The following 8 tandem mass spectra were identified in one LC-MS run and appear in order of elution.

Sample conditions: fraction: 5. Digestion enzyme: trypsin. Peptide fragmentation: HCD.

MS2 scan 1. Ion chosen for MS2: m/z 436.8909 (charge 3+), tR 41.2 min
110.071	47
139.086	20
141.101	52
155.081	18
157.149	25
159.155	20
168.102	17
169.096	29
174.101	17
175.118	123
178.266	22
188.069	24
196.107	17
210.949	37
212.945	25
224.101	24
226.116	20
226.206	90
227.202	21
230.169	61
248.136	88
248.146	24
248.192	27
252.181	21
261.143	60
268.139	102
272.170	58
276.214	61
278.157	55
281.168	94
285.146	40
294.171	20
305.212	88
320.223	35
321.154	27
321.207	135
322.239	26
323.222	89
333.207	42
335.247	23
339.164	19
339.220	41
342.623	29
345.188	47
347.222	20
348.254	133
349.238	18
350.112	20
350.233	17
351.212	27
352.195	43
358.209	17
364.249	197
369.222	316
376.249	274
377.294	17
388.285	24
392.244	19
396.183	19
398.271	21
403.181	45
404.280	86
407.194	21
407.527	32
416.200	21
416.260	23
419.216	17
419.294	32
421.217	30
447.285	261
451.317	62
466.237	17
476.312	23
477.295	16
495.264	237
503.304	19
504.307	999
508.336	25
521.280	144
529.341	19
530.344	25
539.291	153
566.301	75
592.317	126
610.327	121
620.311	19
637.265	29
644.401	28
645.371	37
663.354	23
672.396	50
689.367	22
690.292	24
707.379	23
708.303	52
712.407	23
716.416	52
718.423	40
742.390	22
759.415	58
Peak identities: 175.118 -> y1; 272.170 -> y2; 369.222 -> y3; 637.265 -> y5; 708.303 -> y6; 403.181 -> y7++; 376.249 -> b1; 447.285 -> b2; 504.307 -> b3; 672.396 -> b5; 351.212 -> y3-H2O; 352.195 -> y3-NH3; 539.291 -> y5-H3PO4; 610.327 -> y6-H3PO4; 690.292 -> y6-H2O; 707.379 -> y7-H3PO4; 348.254 -> a1; 419.294 -> a2; 476.312 -> a3; 644.401 -> a5; 141.101 -> int PA-CO; 155.081 -> int GP; 169.096 -> int PA; 226.116 -> int AGP; 305.212 -> whole tag
Match: (+304.21)-AAGPATS(+79.97)PPR, very likely, 95%
Modifications: a TMTpro tag on the N-terminus and phosphorylation on S7
Precursor error: -3.9 ppm

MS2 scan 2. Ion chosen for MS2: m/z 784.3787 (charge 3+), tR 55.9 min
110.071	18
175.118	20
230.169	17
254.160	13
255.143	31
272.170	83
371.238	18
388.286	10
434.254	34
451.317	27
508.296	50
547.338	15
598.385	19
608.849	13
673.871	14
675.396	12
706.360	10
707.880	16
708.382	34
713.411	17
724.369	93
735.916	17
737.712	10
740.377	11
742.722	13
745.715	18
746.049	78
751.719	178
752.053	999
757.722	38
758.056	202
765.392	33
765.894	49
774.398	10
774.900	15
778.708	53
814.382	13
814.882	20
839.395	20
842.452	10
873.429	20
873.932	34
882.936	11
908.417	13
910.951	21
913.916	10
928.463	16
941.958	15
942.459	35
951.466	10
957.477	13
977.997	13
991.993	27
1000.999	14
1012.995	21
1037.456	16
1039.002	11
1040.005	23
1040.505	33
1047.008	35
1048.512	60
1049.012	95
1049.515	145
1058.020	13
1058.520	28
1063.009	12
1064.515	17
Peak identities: 175.118 -> y1; 272.170 -> y2; 371.238 -> y3; 508.296 -> y4; 724.369 -> y6; 839.395 -> y7; 434.254 -> b1; 547.338 -> b2; 675.396 -> b3; 608.849 -> b8++; 814.382 -> b11++; 254.160 -> y2-H2O; 255.143 -> y2-NH3; 706.360 -> y6-H2O; 908.417 -> y8-H3PO4; 1037.456 -> y9-H3PO4; 707.880 -> b10-H3PO4++; 765.392 -> b11-H3PO4++; 873.429 -> b13-H3PO4++; 941.958 -> b14-H3PO4++; 751.719 -> precursor-H3PO4+++; 778.708 -> precursor-NH3+++; 110.071 -> imm. H; 765.894 -> b11-H3PO4++ isotope; 814.882 -> b11++ isotope; 873.932 -> b13-H3PO4++ isotope
Match: (+304.21)-EIQNGTLRES(+79.97)DSEHVPR, near certain, 98%
Modifications: a TMTpro tag on the N-terminus and phosphorylation on S10
Precursor error: -4.1 ppm

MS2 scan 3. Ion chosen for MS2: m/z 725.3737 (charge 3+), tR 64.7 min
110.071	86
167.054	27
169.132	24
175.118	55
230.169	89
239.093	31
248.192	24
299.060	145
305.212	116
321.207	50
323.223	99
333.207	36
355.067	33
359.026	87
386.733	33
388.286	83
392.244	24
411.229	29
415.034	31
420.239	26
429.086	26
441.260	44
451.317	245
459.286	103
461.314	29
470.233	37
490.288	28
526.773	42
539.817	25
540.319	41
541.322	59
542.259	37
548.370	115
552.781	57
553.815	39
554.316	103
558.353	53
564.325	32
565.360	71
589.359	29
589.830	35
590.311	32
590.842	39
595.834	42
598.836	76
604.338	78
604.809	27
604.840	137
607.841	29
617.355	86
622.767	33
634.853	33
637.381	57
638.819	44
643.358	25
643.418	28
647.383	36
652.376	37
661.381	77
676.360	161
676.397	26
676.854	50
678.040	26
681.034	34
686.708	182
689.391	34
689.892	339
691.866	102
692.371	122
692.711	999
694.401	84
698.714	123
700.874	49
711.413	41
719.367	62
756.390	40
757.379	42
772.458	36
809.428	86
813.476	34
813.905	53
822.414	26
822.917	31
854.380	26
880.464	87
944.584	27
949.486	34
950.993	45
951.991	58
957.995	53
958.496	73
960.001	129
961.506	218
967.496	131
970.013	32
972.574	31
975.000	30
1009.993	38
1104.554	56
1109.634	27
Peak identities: 451.317 -> y1; 565.360 -> y2; 694.401 -> y3; 809.428 -> y4; 880.464 -> y5; 967.496 -> y6; 1104.554 -> y7; 552.781 -> y7++; 461.314 -> b1; 676.397 -> y3-H2O; 949.486 -> y6-H2O; 643.418 -> b3-H3PO4; 772.458 -> b4-H3PO4; 386.733 -> b4-H3PO4++; 470.233 -> b5-H2O++; 972.574 -> b6-H3PO4; 526.773 -> b6-H2O++; 1109.634 -> b7-H3PO4; 598.836 -> b8-H3PO4++; 638.819 -> b8-H2O++; 691.866 -> b10-H3PO4++; 756.390 -> b11-H3PO4++; 692.711 -> precursor-H3PO4+++; 719.367 -> precursor-H2O+++; 110.071 -> imm. H; 305.212 -> whole tag; 692.371 -> b10-H3PO4++ isotope
Match: (+304.21)-RLS(+79.97)ESLHSADENK(+304.21), very likely, 85% or (+304.21)-RLSES(+79.97)LHSADENK(+304.21), long shot, 5%
Modifications: a TMTpro tag on the N-terminus, phosphorylation on S3 and a TMTpro tag on K13
Precursor error: -1.5 ppm

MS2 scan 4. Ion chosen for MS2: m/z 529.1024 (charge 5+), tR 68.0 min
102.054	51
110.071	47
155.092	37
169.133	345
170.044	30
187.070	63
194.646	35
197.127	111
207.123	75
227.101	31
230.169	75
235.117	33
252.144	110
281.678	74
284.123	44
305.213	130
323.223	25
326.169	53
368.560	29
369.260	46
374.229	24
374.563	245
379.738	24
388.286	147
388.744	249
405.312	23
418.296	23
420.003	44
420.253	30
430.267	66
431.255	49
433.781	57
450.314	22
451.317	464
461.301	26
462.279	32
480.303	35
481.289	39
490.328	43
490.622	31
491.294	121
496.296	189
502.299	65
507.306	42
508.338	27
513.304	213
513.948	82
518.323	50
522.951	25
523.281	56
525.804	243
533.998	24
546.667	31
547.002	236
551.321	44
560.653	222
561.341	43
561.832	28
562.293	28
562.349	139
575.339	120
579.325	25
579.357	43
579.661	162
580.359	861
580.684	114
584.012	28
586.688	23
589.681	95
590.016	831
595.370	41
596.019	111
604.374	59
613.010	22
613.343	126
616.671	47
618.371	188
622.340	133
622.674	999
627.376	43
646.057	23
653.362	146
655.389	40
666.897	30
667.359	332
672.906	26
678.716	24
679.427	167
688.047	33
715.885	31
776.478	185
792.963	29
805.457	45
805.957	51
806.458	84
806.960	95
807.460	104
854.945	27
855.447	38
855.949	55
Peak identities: 451.317 -> y1; 580.359 -> y2; 679.427 -> y3; 776.478 -> y4; 388.744 -> y4++; 369.260 -> b1++; 433.781 -> b2++; 491.294 -> b3++; 560.653 -> b6+++; 579.661 -> b7+++; 622.674 -> b8+++; 688.047 -> b10+++; 562.349 -> y2-H2O; 281.678 -> y2-H2O++; 379.738 -> y4-H2O++; 525.804 -> b4-H3PO4++; 575.339 -> b5-H3PO4++; 284.123 -> int GEP; 326.169 -> int EPV; 102.054 -> imm. E; 305.213 -> whole tag
Match: (+304.21)-K(+304.21)EDS(+79.97)VK(+304.21)GEPVEK(+304.21), near certain, 98%
Modifications: a TMTpro tag on the N-terminus, a TMTpro tag on K1, phosphorylation on S4, a TMTpro tag on K6 and a TMTpro tag on K12
Precursor error: -4.7 ppm

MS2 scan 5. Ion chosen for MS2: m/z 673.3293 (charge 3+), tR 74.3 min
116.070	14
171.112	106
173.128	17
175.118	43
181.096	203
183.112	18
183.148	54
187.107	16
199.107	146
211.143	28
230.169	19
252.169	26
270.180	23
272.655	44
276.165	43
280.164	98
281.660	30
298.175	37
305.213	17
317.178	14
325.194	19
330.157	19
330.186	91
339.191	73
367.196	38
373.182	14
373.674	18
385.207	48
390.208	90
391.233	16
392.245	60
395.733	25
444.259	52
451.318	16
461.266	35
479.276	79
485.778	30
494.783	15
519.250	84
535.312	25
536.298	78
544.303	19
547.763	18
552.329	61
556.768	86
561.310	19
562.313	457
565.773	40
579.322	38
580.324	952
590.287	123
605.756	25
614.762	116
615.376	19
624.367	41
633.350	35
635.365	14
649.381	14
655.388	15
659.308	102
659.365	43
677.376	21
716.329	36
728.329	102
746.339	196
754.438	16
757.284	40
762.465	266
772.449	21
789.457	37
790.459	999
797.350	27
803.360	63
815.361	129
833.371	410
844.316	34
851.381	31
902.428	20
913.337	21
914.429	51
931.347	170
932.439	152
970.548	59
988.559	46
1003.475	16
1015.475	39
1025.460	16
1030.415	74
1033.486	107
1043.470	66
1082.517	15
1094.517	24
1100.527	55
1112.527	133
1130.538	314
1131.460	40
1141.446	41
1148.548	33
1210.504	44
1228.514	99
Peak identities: 175.118 -> y1; 276.165 -> y2; 390.208 -> y3; 519.250 -> y4; 590.287 -> y5; 757.284 -> y6; 844.316 -> y7; 931.347 -> y8; 1030.415 -> y9; 1131.460 -> y10; 1228.514 -> y11; 614.762 -> y11++; 392.245 -> b1; 479.276 -> b2; 580.324 -> b3; 677.376 -> b4; 790.459 -> b5; 988.559 -> b7; 373.182 -> y3-NH3; 659.308 -> y6-H3PO4; 330.157 -> y6-H3PO4++; 746.339 -> y7-H3PO4; 373.674 -> y7-H3PO4++; 833.371 -> y8-H3PO4; 913.337 -> y8-H2O; 932.439 -> y9-H3PO4; 1033.486 -> y10-H3PO4; 1130.538 -> y11-H3PO4; 1210.504 -> y11-H2O; 565.773 -> y11-H3PO4++; 605.756 -> y11-H2O++; 461.266 -> b2-H2O; 562.313 -> b3-H2O; 659.365 -> b4-H2O; 772.449 -> b5-H2O; 970.548 -> b7-H2O; 552.329 -> a3; 649.381 -> a4; 762.465 -> a5; 171.112 -> int TP-CO; 181.096 -> int TP-H2O; 183.148 -> int PL-CO; 187.107 -> int VS; 199.107 -> int TP; 211.143 -> int PL; 280.164 -> int PTV-H2O; 298.175 -> int PTV; 385.207 -> int PTVS; 305.213 -> whole tag
Match: (+304.21)-SSTPLPTVSSS(+79.97)AENTR, near certain, 99%
Modifications: a TMTpro tag on the N-terminus and phosphorylation on S11
Precursor error: -1.4 ppm

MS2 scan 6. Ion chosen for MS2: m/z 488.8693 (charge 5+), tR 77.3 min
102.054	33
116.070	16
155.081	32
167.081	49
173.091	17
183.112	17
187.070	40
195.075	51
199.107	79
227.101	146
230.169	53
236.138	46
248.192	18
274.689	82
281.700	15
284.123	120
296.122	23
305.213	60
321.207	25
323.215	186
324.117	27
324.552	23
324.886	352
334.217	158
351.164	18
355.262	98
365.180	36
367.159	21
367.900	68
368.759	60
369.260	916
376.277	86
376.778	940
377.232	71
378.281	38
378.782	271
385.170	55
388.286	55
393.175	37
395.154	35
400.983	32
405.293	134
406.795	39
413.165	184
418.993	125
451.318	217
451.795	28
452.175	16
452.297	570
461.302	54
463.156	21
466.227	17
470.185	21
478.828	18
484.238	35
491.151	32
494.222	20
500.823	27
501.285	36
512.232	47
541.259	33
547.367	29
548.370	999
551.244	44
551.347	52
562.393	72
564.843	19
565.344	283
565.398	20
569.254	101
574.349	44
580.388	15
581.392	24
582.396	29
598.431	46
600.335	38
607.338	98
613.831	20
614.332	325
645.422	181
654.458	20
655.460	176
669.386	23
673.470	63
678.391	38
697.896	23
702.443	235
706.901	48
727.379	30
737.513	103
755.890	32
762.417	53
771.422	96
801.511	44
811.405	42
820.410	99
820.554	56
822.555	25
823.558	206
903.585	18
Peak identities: 451.318 -> y1; 548.370 -> y2; 274.689 -> y2++; 645.422 -> y3; 323.215 -> y3++; 702.443 -> y4; 801.511 -> y5; 607.338 -> y9++; 737.513 -> b1; 369.260 -> b1++; 501.285 -> b3++; 614.332 -> b5++; 727.379 -> b7++; 755.890 -> b8++; 820.410 -> b9++; 903.585 -> b3-H3PO4; 452.297 -> b3-H3PO4++; 500.823 -> b4-H3PO4++; 565.344 -> b5-H3PO4++; 678.391 -> b7-H3PO4++; 706.901 -> b8-H3PO4++; 771.422 -> b9-H3PO4++; 811.405 -> b9-H2O++; 155.081 -> int GP; 187.070 -> int EG; 199.107 -> int PE-CO; 227.101 -> int PE; 284.123 -> int PEG; 413.165 -> int EPEG; 491.151 -> int PS(+79.97)PE; 512.232 -> int PEGEV; 569.254 -> int PEGEVG; 102.054 -> imm. E; 305.213 -> whole tag
Match: (+304.21)-K(+304.21)PS(+79.97)PEPEGEVGPPK(+304.21), near certain, 99%
Modifications: a TMTpro tag on the N-terminus, a TMTpro tag on K1, phosphorylation on S3 and a TMTpro tag on K14
Precursor error: -5.4 ppm

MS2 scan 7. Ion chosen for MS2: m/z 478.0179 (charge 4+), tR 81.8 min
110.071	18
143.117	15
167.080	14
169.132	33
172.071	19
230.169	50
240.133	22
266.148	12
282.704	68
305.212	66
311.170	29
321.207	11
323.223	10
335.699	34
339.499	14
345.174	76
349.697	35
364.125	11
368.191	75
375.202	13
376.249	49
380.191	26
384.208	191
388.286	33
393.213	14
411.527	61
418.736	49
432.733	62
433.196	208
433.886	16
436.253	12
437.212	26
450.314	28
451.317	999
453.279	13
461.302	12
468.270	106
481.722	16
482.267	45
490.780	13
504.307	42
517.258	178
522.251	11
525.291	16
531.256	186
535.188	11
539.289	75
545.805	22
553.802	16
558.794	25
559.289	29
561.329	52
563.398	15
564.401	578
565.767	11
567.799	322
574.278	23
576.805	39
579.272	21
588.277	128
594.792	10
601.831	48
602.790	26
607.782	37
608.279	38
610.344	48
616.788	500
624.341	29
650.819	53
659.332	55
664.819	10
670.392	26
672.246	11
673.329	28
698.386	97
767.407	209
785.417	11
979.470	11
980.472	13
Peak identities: 451.317 -> y1; 564.401 -> y2; 282.704 -> y2++; 767.407 -> y11++; 376.249 -> b1; 504.307 -> b2; 561.329 -> b3; 698.386 -> b4; 349.697 -> b4++; 433.196 -> b5++; 481.722 -> b6++; 531.256 -> b7++; 588.277 -> b8++; 616.788 -> b9++; 673.329 -> b10++; 384.208 -> b5-H3PO4++; 432.733 -> b6-H3PO4++; 482.267 -> b7-H3PO4++; 522.251 -> b7-H2O++; 539.289 -> b8-H3PO4++; 579.272 -> b8-H2O++; 567.799 -> b9-H3PO4++; 607.782 -> b9-H2O++; 608.279 -> b9-NH3++; 624.341 -> b10-H3PO4++; 664.819 -> b10-NH3++; 670.392 -> a4; 172.071 -> int NG; 311.170 -> int PVN; 364.125 -> int S(+79.97)PV; 368.191 -> int PVNG; 110.071 -> imm. H; 305.212 -> whole tag
Match: (+304.21)-AQGHS(+79.97)PVNGLLK(+304.21), very likely, 95%
Modifications: a TMTpro tag on the N-terminus, phosphorylation on S5 and a TMTpro tag on K12
Precursor error: -2.8 ppm

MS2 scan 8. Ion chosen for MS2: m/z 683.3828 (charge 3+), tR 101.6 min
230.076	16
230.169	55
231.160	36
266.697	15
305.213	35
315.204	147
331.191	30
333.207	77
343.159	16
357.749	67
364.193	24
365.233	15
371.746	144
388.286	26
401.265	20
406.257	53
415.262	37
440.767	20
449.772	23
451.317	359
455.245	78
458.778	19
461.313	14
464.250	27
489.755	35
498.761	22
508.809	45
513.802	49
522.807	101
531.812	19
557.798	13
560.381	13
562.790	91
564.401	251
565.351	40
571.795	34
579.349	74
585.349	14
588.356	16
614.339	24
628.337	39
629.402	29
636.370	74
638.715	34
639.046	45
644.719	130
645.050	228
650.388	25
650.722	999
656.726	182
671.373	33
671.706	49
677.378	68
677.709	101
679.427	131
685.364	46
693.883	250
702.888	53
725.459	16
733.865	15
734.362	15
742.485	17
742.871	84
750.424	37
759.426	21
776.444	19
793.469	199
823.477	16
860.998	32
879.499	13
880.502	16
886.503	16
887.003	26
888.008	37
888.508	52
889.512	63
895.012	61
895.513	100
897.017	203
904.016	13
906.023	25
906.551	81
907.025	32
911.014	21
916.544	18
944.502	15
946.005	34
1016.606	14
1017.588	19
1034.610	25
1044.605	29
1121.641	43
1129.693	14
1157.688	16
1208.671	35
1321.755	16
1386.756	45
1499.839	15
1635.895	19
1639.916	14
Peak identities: 451.317 -> y1; 564.401 -> y2; 679.427 -> y3; 793.469 -> y4; 906.551 -> y5; 1034.610 -> y6; 1121.641 -> y7; 1208.671 -> y8; 1321.755 -> y9; 461.313 -> b1; 231.160 -> b1++; 560.381 -> b2; 364.193 -> b3++; 464.250 -> b5++; 571.795 -> b7++; 628.337 -> b8++; 685.364 -> b9++; 742.871 -> b10++; 776.444 -> y4-NH3; 1016.606 -> y6-H2O; 1017.588 -> y6-NH3; 508.809 -> y6-H2O++; 629.402 -> b3-H3PO4; 315.204 -> b3-H3PO4++; 742.485 -> b4-H3PO4; 371.746 -> b4-H3PO4++; 415.262 -> b5-H3PO4++; 455.245 -> b5-H2O++; 916.544 -> b6-H3PO4; 458.778 -> b6-H3PO4++; 498.761 -> b6-H2O++; 1044.605 -> b7-H3PO4; 522.807 -> b7-H3PO4++; 562.790 -> b7-H2O++; 1157.688 -> b8-H3PO4; 579.349 -> b8-H3PO4++; 636.370 -> b9-H3PO4++; 1386.756 -> b10-H3PO4; 693.883 -> b10-H3PO4++; 733.865 -> b10-H2O++; 734.362 -> b10-NH3++; 1499.839 -> b11-H3PO4; 750.424 -> b11-H3PO4++; 650.722 -> precursor-H3PO4+++; 677.378 -> precursor-H2O+++; 677.709 -> precursor-NH3+++; 230.076 -> int ND; 343.159 -> int LND; 305.213 -> whole tag
Match: (+304.21)-RVS(+79.97)LSSQLNDIK(+304.21), near certain, 99%
Modifications: a TMTpro tag on the N-terminus, phosphorylation on S3 and a TMTpro tag on K12
Precursor error: -2.8 ppm